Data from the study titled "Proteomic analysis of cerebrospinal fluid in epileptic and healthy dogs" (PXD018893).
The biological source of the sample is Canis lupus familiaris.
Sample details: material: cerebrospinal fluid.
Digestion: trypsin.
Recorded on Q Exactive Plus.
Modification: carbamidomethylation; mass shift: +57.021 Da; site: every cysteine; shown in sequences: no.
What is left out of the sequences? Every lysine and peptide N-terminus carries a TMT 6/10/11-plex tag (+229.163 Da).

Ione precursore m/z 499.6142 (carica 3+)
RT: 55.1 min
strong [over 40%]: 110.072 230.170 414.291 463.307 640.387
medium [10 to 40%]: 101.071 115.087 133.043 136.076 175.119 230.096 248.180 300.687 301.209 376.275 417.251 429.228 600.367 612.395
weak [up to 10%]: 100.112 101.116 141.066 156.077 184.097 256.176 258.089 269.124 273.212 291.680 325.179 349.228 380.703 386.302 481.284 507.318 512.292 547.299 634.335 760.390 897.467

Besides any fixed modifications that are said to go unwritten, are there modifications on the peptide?
No modifications to list.

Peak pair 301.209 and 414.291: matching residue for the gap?
With a residue mass of 113.084, leucine or isoleucine (L/I) matches the gap of 113.082.

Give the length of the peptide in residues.
9 residues long.

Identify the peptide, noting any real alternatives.
ALPEPCHSK
Conf.: 99%

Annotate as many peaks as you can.
y1 at 376.275, y2 at 463.307, y3 at 600.367, y3++ at 300.687, y4 at 760.390, y4++ at 380.703, y5++ at 429.228, b1 at 301.209, b2 at 414.291, b4 at 640.387, b6 at 897.467, y3-H2O++ at 291.680, a1 at 273.212, a4 at 612.395, PC-CO internal at 230.096, PC internal at 258.089, H immonium at 110.072, C(cam) immonium at 133.043, intact tag at 230.170

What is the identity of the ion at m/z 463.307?
Ion: y2. m/z: 463.307. Corresponds to the last 2 residues (SK), charge 1+.

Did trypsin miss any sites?
Zero missed sites.

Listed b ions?
b1, b2, b4 and b6.

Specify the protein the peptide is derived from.
Plasma kallikrein (KLKB1, A0A8C0NP43), residues 736 to 744.